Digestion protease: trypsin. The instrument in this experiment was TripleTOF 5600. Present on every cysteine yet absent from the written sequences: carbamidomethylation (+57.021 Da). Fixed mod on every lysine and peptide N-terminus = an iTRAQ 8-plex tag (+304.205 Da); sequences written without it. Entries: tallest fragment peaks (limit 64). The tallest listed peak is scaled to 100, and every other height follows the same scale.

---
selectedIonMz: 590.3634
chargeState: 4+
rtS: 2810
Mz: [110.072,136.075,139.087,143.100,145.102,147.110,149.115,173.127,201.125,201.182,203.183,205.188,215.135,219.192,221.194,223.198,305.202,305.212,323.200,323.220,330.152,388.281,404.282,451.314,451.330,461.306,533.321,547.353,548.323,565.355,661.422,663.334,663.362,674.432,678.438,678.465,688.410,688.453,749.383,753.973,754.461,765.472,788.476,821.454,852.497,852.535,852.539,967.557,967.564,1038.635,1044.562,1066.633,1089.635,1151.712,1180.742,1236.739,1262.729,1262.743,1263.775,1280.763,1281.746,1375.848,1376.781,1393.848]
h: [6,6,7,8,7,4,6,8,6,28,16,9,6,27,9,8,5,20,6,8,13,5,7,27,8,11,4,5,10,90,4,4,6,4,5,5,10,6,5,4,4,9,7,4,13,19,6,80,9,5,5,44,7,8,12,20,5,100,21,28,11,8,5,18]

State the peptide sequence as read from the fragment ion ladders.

The precursor, m/z 590.3634 with charge state 4+, has neutral mass 2357.424 Da.

y series, C-terminal end first, starting from the mass of water plus a proton (19.018):
y1 451.314: +432.296 = K(+304.21)
y2 565.355: +114.041 = N
y3 678.438: +113.083 = L/I
y4 765.472: +87.034 = S
y5 852.497: +87.025 = S
Beyond the last y ion, up to the whole peptide (MH+): 1505.93 = a gap of unknown composition

b series, N-terminal end first, starting from the mass of a proton (1.007):
b2 852.539: +851.532 = a mass that would fit D + K(+304.21), after taking off the terminal +304.21
b3 967.564: +115.025 = D
b4 1066.633: +99.069 = V
b6 1280.763: +214.130 = a mass that would fit L/I + T
b7 1393.848: +113.085 = L/I

Joining the ladders at b 1393.848 and y 852.497: 113.09 = L/I

From these steps alone: <851.532>DV<214.130>LLSSLNK. Leu and Ile weigh the same, so both are written L.

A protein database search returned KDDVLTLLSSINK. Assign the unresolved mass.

The gap of 851.532 is [iTRAQ8plex]-K[iTRAQ8plex]D, calculated 851.533.
The gap of 214.130 is LT, calculated 214.132.
Peptide mass: 2357.430 Da (calculated).

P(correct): 99%
Fragment annotation: 1262.74 b6-H2O, 565.36 y2, 1066.63 b4, 1280.76 b6, 451.31 y1, 305.21 tag ion, 1393.85 b7, 852.50 y5, 765.47 y4, 967.56 b3, 173.13 internal-LS-CO, 1375.85 b7-H2O, 788.48 b9-H2O²⁺, 852.54 b2, 201.13 internal-LS, 1038.64 a4, 678.44 y3, 753.97 b8²⁺, 661.42 y3-NH3